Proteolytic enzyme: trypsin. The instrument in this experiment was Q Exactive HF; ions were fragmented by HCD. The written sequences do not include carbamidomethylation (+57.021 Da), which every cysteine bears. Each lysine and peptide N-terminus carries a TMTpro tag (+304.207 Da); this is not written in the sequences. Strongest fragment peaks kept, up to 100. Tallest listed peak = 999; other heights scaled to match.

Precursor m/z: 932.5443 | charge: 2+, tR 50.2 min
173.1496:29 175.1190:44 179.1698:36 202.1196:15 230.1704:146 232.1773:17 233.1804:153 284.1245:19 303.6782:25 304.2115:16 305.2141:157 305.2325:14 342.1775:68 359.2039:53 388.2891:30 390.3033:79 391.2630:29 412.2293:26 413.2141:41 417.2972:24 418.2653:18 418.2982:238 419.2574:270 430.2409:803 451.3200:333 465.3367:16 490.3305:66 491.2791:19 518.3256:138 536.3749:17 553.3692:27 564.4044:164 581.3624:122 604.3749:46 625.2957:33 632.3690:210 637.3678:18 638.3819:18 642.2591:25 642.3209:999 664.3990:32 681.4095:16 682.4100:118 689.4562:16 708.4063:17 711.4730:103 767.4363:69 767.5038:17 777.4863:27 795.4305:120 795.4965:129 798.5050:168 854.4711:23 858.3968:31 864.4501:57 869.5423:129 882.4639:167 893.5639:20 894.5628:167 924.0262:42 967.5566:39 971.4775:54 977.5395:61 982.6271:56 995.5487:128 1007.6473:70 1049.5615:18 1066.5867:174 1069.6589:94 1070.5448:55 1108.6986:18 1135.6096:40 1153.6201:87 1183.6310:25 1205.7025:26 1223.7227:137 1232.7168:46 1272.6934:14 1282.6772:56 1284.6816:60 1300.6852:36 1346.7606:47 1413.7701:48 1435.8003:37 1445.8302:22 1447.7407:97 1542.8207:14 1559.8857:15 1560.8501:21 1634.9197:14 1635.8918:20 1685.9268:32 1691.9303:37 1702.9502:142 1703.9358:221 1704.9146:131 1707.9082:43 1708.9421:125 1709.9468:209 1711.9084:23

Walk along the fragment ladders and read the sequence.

Precursor (2+) at m/z 932.5443: neutral mass 1863.074 Da.

y-ion ladder, read starting at the C-terminus, from H2O plus a proton (19.018):
y1 451.3200: +432.3022 = K(+304.21)
y2 564.4044: +113.0844 = L/I
y3 711.4730: +147.0686 = F
y4 798.5050: +87.0320 = S
y5 869.5423: +71.0373 = A
y6 982.6271: +113.0848 = L/I
y7 1069.6589: +87.0318 = S
y8 1232.7168: +163.0579 = Y
y9 1346.7606: +114.0438 = N
y10 1445.8302: +99.0696 = V
Spacing between the final y ion and MH+: 418.25 = N with the terminal +304.21

Here is the b series, read from the N-terminus and starting from a proton (1.007):
b1 419.2574: +418.2501 = N with the terminal +304.21
b2 518.3256: +99.0682 = V
b3 632.3690: +114.0434 = N
b4 795.4305: +163.0615 = Y
b5 882.4639: +87.0334 = S
b6 995.5487: +113.0848 = L/I
b7 1066.5867: +71.0380 = A
b8 1153.6201: +87.0334 = S
b9 1300.6852: +147.0651 = F
b10 1413.7701: +113.0849 = L/I
From: last b ion; to: whole peptide (MH+ - H2O); difference: 432.30 = K(+304.21)

Match = NVNYSLASFLK, mass (calc.) = 1863.075 Da. The ladders do not distinguish L from I.

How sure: 99%
Annotation:
  451.32 y1
  564.40 y2
  711.47 y3
  798.51 y4
  869.54 y5
  982.63 y6
  1069.66 y7
  1232.72 y8
  1346.76 y9
  1445.83 y10
  419.26 b1
  518.33 b2
  632.37 b3
  795.43 b4
  882.46 b5
  995.55 b6
  1066.59 b7
  1153.62 b8
  1300.69 b9
  1413.77 b10
  864.45 b5-H2O
  977.54 b6-H2O
  1049.56 b7-NH3
  1135.61 b8-H2O
  1282.68 b9-H2O
  391.26 a1
  490.33 a2
  604.37 a3
  767.44 a4
  854.47 a5
  967.56 a6
  1272.69 a9
  924.03 parent-NH3 2+
  305.21 tag ion